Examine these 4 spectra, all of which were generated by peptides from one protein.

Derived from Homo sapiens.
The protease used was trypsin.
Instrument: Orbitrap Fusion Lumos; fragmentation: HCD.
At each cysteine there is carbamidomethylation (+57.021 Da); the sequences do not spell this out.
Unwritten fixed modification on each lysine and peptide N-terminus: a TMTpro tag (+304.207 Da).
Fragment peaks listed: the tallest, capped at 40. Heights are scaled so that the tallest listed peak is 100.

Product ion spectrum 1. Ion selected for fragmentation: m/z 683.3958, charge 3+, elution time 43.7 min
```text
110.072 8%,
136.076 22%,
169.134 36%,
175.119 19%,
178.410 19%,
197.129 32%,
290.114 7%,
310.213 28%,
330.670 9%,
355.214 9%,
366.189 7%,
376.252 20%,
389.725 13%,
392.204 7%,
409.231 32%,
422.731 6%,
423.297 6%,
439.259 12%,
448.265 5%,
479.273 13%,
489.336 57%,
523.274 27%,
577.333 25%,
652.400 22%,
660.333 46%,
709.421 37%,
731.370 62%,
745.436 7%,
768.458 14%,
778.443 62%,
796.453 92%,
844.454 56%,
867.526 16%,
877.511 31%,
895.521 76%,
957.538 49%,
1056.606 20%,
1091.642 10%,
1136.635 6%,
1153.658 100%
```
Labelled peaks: 175.119 [y1 +R], 409.231 [y3 +PH], 523.274 [y4 +N], 660.333 [y5 +H], 330.670 [y5++], 731.370 [y6 +A], 366.189 [y6++], 844.454 [y7 +L], 422.731 [y7++], 957.538 [y8 +L], 479.273 [y8++], 1056.606 [y9 +V], 1153.658 [y10 +P], 577.333 [y10++], 376.252 [b1 +A], 489.336 [b2 +L], 652.400 [b3 +Y], 709.421 [b4 +G], 796.453 [b5 +S], 895.521 [b6 +V], 1091.642 [b8 +PV], 392.204 [y3-NH3], 1136.635 [y10-NH3], 778.443 [b5-H2O], 877.511 [b6-H2O], 768.458 [a5], 867.526 [a6], 169.134 [internal-VP-CO], 197.129 [internal-VP], 310.213 [internal-PVL], 423.297 [internal-PVLL], 110.072 [Imm-H], 136.076 [Imm-Y]
Top hit: ALYGSVPVLLAHNPHR
P(correct): 0.99

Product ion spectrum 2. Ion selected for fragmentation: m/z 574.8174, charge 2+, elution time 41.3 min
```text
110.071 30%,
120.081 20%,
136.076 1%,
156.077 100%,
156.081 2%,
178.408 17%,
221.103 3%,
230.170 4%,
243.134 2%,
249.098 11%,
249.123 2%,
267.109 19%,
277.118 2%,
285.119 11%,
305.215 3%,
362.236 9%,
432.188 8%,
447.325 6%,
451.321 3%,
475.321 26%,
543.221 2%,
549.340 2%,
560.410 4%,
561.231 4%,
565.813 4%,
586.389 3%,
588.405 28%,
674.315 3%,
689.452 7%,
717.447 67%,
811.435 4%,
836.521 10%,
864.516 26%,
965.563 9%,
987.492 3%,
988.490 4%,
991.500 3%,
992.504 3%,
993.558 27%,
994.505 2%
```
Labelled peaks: 156.077 [y1 +H], 285.119 [y2 +E], 432.188 [y3 +F], 561.231 [y4 +E], 674.315 [y5 +L], 362.236 [b1 +G], 475.321 [b2 +L], 588.405 [b3 +L], 717.447 [b4 +E], 864.516 [b5 +F], 993.558 [b6 +E], 267.109 [y2-H2O], 543.221 [y4-H2O], 447.325 [a2], 560.410 [a3], 689.452 [a4], 836.521 [a5], 965.563 [a6], 565.813 [p-H2O++], 243.134 [internal-LE], 249.123 [internal-EF-CO], 277.118 [internal-EF], 110.071 [Imm-H], 120.081 [Imm-F], 305.215 [whole tag]
Top hit: GLLEFEH
P(correct): 0.99

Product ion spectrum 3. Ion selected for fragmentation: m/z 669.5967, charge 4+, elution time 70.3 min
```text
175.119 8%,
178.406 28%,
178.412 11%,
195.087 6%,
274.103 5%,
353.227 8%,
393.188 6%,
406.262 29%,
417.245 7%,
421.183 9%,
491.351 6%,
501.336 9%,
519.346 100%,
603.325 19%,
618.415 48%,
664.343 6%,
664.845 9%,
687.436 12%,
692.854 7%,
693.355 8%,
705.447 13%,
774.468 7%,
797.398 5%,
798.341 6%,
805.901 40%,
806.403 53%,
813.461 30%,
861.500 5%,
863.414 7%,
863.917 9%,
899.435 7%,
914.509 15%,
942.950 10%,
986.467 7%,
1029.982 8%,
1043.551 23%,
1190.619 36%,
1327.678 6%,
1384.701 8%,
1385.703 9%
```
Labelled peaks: 175.119 [y1 +R], 417.245 [y3 +IE], 603.325 [y4 +W], 813.461 [y6 +PI], 914.509 [y7 +T], 1043.551 [y8 +E], 1190.619 [y9 +F], 1327.678 [y10 +H], 664.343 [y10++], 1384.701 [y11 +G], 692.854 [y11++], 805.901 [y13++ +PE], 863.414 [y14++ +D], 406.262 [b1 +T], 519.346 [b2 +L], 618.415 [b3 +V], 705.447 [b4 +S], 501.336 [b2-H2O], 687.436 [b4-H2O], 774.468 [b5-H2O], 861.500 [b6-H2O], 491.351 [a2], 195.087 [internal-GH], 274.103 [internal-SAD], 421.183 [internal-PEGH], 664.845 [y10++ isotope], 693.355 [y11++ isotope], 806.403 [y13++ isotope], 863.917 [y14++ isotope], 1385.703 [y11 isotope]
Top hit: TLVSSSADPEGHFETPIWIER
P(correct): 0.99

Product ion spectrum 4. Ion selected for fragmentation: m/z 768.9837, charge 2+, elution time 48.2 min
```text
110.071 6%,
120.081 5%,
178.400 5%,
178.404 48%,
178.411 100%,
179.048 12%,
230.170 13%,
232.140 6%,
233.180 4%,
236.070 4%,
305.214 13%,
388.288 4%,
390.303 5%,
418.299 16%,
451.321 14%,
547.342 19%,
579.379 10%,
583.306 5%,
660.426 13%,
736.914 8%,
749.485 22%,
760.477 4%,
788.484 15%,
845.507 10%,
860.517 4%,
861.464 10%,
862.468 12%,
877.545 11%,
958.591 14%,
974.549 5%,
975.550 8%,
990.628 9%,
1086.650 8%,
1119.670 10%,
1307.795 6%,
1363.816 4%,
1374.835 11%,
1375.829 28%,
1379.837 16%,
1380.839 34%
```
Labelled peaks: 451.321 [y1 +K], 579.379 [y2 +Q], 749.485 [y4 +GL], 877.545 [y5 +Q], 990.628 [y6 +L], 1119.670 [y7 +E], 418.299 [b1 +L], 547.342 [b2 +E], 660.426 [b3 +L], 788.484 [b4 +Q], 845.507 [b5 +G], 958.591 [b6 +L], 1086.650 [b7 +Q], 860.517 [y5-NH3], 390.303 [a1], 760.477 [p-NH3++], 305.214 [whole tag]
Top hit: LELQGLQK
P(correct): 0.99

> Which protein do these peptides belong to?
Neutral alpha-glucosidase AB (GANAB, Q14697).

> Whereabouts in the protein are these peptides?
LELQGLQK (89-96), GLLEFEH (174-180), ALYGSVPVLLAHNPHR (294-309), TLVSSSADPEGHFETPIWIER (871-891).

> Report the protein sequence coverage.
6% coverage, from 52 of 944 residues.